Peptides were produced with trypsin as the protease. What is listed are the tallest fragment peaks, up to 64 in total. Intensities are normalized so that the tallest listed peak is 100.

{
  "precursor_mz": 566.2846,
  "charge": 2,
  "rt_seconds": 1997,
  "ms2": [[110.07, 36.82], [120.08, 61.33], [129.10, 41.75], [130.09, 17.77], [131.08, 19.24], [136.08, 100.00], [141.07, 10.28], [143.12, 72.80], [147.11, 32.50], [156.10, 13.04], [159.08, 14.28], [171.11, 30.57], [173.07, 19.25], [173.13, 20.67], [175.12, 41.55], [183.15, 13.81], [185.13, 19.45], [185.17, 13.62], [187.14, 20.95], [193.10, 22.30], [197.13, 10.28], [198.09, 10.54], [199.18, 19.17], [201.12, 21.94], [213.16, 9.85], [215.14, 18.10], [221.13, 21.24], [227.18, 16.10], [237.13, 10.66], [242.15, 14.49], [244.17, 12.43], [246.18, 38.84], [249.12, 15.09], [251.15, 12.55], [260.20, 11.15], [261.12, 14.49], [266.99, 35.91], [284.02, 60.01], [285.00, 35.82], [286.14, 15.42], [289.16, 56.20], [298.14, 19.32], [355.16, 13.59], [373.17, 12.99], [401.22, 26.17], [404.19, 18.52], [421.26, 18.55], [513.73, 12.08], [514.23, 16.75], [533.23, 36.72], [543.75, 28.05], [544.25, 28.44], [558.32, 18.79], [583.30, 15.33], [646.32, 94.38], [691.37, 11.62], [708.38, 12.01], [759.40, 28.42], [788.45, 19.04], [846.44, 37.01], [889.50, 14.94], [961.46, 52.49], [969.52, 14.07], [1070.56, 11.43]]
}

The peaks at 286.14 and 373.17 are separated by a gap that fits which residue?
gap=87.03; residue=serine (S); residue mass=87.03

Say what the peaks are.
175.12: y1; 289.16: y2; 404.19: y3; 533.23: y4; 646.32: y5; 759.40: y6; 846.44: y7; 961.46: y8; 171.11: b2; 286.14: b3; 373.17: b4; 355.16: b4-H2O; 143.12: a2

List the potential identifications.
GLDSLLEDNR (very high)

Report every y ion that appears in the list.
y1, y2, y3, y4, y5, y6, y7 and y8.

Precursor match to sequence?
The computed m/z is 566.2857; the error is therefore -1.9 ppm.

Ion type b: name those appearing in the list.
b2, b3 and b4.